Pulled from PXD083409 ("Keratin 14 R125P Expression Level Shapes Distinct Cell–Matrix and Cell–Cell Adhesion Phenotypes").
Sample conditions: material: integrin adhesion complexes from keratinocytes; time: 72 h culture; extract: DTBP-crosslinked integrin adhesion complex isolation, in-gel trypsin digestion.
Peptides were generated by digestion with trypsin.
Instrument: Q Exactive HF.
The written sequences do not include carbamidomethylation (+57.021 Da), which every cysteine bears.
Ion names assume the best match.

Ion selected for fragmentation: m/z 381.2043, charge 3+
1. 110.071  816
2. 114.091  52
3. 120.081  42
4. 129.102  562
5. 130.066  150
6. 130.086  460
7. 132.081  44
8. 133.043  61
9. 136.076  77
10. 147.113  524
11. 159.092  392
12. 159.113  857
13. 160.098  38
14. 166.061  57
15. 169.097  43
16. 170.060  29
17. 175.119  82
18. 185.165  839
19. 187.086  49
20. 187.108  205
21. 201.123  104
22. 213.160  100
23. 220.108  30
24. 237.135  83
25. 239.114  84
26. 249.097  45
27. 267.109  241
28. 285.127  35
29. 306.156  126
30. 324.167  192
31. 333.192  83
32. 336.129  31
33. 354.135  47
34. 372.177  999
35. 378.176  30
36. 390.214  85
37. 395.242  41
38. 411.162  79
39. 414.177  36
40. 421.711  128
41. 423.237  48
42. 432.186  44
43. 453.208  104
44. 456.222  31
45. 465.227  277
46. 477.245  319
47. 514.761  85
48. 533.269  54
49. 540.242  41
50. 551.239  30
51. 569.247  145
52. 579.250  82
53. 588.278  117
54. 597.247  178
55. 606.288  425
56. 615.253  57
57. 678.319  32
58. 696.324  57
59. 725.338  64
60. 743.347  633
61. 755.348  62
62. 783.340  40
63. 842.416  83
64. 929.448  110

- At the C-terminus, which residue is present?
  Lysine (K)

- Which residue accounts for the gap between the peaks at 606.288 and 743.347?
  A residue mass of 137.059, that of histidine (H), matches the observed gap of 137.059.

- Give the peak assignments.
  - y1 +K, 147.113
- y2 +W, 333.192
- y3 +G, 390.214
- y4 +S, 477.245
- y5 +E, 606.288
- y6 +H, 743.347
- y6^2, 372.177
- y7 +V, 842.416
- y7^2, 421.711
- y8 +S, 929.448
- y8^2, 465.227
- y9^2 +V, 514.761
- b2 +LV, 213.160
- y1-H2O, 129.102
- y1-NH3, 130.086
- y5-H2O, 588.278
- y6-H2O, 725.338
- y8-H2O^2, 456.222
- a2, 185.165
- internal-VS-CO, 159.113
- internal-VS-H2O, 169.097
- internal-VS, 187.108
- internal-VH, 237.135
- internal-HE-CO, 239.114
- internal-HE-H2O, 249.097
- internal-HE, 267.109
- internal-SVH-H2O, 306.156
- internal-SVH, 324.167
- internal-HESG, 411.162
- internal-VSVH, 423.237
- internal-SVHE, 453.208
- H immonium, 110.071
- W immonium, 159.092

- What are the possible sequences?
  LVSVHESGWK 99%

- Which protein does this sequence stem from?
  Left-right determination factor 1 (LEFTY1, O75610), residues 167 to 176; the same sequence is also encoded elsewhere (other genes: 1).

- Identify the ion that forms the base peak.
  Peak m/z 372.177 -> y6^2: the last 6 residues (HESGWK), charge 2+.

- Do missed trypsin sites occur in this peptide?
  Count: 0.